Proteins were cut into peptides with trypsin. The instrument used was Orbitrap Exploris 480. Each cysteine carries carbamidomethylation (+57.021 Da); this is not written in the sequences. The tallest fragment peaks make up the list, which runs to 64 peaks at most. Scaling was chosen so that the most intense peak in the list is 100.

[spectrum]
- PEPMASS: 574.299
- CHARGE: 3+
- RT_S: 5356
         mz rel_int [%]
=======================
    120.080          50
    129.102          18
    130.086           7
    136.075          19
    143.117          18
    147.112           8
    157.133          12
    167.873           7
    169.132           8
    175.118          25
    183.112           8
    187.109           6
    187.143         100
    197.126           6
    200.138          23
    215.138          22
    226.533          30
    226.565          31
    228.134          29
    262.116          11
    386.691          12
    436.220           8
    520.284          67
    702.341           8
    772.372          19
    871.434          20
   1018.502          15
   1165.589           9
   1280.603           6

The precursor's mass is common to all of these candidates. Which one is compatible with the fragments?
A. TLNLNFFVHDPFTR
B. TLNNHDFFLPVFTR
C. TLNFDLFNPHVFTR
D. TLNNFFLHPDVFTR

Candidate A.

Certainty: almost certain
Annotation:
m/z 120.080: imm. F
m/z 175.118: y1
m/z 187.143: a2
m/z 197.126: b2-H2O
m/z 200.138: internal LN-CO
m/z 215.138: b2
m/z 228.134: internal LN
m/z 262.116: internal NF
m/z 386.691: y6^2+
m/z 436.220: y7^2+
m/z 520.284: y4
m/z 772.372: y6
m/z 871.434: y7
m/z 1018.502: y8